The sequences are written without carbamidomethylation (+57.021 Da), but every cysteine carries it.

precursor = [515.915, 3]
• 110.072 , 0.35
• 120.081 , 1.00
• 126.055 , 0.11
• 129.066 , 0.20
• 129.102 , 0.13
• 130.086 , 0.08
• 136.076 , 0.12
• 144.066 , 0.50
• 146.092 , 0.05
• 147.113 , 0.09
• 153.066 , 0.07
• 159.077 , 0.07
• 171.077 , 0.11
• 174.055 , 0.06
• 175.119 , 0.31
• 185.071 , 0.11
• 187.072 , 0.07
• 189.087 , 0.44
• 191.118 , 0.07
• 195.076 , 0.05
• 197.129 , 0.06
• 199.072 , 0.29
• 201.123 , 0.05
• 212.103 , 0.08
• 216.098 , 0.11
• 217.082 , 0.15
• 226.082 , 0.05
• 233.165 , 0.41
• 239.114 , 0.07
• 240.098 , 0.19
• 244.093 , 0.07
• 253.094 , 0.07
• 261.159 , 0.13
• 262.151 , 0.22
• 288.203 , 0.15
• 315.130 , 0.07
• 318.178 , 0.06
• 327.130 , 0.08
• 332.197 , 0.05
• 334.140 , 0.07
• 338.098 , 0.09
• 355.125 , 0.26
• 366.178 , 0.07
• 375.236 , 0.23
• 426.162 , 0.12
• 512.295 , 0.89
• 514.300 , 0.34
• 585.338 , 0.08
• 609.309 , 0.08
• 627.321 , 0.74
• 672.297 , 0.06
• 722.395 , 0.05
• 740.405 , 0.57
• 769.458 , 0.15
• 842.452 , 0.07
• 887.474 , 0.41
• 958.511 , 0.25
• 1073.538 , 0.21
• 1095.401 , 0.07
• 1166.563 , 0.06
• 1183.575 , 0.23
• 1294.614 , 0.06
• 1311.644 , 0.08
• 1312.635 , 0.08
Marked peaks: imm H 110.072, imm F 120.081, int(DA-CO) 159.077, y1+ 175.119, int(DA) 187.072, a2+ 189.087, b2-H2O+ 199.072, int(LS) 201.123, int(QD-CO) 216.098, b2+ 217.082, int(FI-CO) 233.165, int(QD) 244.093, int(DH) 253.094, int(FI) 261.159, y2+ 262.151, int(QDA) 315.130, b3-H2O+ 327.130, int(AFI) 332.197, int(DAF) 334.140, int(IDH) 366.178, y3+ 375.236, y4+ 512.295, y5-H2O+ 609.309, y5+ 627.321, y6-H2O+ 722.395, y6+ 740.405, y7+ 887.474, y8+ 958.511, y9+ 1073.538, y11-H2O+ 1311.644, y11-NH3+ 1312.635
Best hit: DTQQDAFIDHLSR, high
Formula: C65H100N20O24; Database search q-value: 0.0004; Measured neutral mass: 1544.723 Da; Stretches of unproven order: D1-T2

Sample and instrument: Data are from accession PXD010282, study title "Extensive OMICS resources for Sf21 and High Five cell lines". Species listed for the study: Spodoptera frugiperda and Trichoplusia ni. The sample: strain: Sf21; material: cells; extract: tryptic peptides, high pH reversed-phase prefractionated; method: MaxQuant Andromeda peak list, HCD FTMS. Digested with trypsin. Multiply charged fragments may be listed at their singly charged m/z, since the data were charge-deconvoluted.